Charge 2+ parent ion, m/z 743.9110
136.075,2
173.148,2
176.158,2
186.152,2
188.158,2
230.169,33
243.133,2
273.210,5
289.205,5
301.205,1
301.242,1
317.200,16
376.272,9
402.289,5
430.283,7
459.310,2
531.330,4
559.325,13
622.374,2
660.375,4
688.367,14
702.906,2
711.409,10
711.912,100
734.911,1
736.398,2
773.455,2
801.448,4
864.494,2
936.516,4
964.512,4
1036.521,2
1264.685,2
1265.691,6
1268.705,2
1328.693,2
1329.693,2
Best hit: (+229.16)-SLEEIYM(+15.99)K(+229.16)
How sure: almost certain
Monoisotopic mass: 1485.8155 Da; Precursor error: -5.4 ppm; Intensity explained: 83%; Bonds covered: 7 of 7; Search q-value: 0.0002; Protein: Protein IMPACT (Impact, Q5GFD9); Protein's organism: Rattus norvegicus; Neutral mass: 1485.807 Da; Order taken from the database: none
Matched peaks: 376.27: y1 | 317.20: b1 | 430.28: b2 | 559.33: b3 | 688.37: b4 | 801.45: b5 | 964.51: b6 | 459.31: y2-CH4SO | 622.37: y3-CH4SO | 864.49: y5-CH4SO | 289.21: a1 | 402.29: a2 | 531.33: a3 | 660.38: a4 | 773.46: a5 | 936.52: a6 | 711.91: prec-CH4SO^2 | 734.91: prec-H2O^2 | 136.08: imm. Y | 230.17: cleaved tag

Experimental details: Species listed for the study: Mus musculus and Rattus norvegicus. The digestion used trypsin. The data come from Q Exactive HF.